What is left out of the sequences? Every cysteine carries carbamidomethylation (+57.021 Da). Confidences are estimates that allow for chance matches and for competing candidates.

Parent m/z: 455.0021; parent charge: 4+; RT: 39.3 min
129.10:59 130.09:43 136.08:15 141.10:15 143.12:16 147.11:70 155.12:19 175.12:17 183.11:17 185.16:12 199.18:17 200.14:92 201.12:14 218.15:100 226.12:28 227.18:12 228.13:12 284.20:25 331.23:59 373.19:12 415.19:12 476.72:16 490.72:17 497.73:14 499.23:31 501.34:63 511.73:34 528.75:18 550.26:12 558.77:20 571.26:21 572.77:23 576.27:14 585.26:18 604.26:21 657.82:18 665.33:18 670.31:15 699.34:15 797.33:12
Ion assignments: 129.10: y1-H2O, 130.09: y1-NH3, 147.11: y1, 199.18: int LI-CO, 200.14: a2, 201.12: y2-NH3, 218.15: y2, 226.12: int PQ, 227.18: int LI, 228.13: b2, 284.20: int LGL, 331.23: y3, 373.19: int PQF, 501.34: y5, 528.75: b9 2+
Proposed sequence: NITNNHHPQFLGLIAK 90%
Mods: none; Calculated monoisotopic mass: 1815.9744 Da; Explained intensity: 59%; Bond coverage: 6 of 15; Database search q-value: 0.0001; Order taken from the database: N1-I2, T3-Q9, F10-L11, G12-L13

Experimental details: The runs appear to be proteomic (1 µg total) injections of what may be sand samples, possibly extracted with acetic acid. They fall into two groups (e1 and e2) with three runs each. Digestion was done with trypsin. Peptide fragmentation: HCD.